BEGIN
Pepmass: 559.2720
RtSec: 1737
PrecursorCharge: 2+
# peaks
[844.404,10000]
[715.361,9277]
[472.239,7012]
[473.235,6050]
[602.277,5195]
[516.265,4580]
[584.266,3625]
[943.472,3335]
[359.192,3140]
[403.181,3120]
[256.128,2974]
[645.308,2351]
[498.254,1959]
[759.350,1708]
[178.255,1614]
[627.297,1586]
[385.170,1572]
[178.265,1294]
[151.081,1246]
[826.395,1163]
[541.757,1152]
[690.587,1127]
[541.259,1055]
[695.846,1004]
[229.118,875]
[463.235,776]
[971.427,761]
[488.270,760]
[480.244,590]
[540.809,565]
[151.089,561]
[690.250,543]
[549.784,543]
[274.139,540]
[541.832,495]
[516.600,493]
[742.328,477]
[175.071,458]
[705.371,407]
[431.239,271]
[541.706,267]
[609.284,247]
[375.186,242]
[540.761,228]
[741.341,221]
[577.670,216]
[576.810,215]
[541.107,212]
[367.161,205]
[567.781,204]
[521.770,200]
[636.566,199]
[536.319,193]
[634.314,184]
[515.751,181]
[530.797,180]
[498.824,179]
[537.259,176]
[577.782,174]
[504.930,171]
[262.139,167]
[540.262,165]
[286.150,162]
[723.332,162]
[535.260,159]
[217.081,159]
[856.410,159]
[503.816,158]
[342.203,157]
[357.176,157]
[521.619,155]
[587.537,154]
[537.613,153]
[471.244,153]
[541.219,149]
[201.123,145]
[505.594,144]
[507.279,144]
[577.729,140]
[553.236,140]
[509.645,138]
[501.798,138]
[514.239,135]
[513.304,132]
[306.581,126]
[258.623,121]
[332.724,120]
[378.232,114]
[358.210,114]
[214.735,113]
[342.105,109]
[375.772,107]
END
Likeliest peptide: SSLQGELEPAS
P(correct): 0.95
Modified residues: none | Formula: C46H76N12O20 | Backbone bonds with an ion: 5 of 10 | Protein match: Lysosomal-trafficking regulator (LYST, Q99698) | Protein positions: 3054-3064 | Species: Homo sapiens
Fragment ions: 844.404 [b8]; 715.361 [b7]; 473.235 [b5]; 602.277 [b6]; 516.265 [y5]; 584.266 [b6-H2O]; 943.472 [y9]; 403.181 [y4]; 256.128 [y3-H2O]; 645.308 [y6]; 498.254 [y5-H2O]; 627.297 [y6-H2O]; 385.170 [y4-H2O]; 826.395 [b8-H2O]; 274.139 [y3]; 175.071 [b2]; 201.123 [internal SL]

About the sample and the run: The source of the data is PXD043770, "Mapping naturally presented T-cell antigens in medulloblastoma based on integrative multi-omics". The analysed material came from Homo sapiens. Keep in mind that nobody digested this sample with a protease before measuring it. These are CID spectra acquired on Orbitrap Fusion Lumos.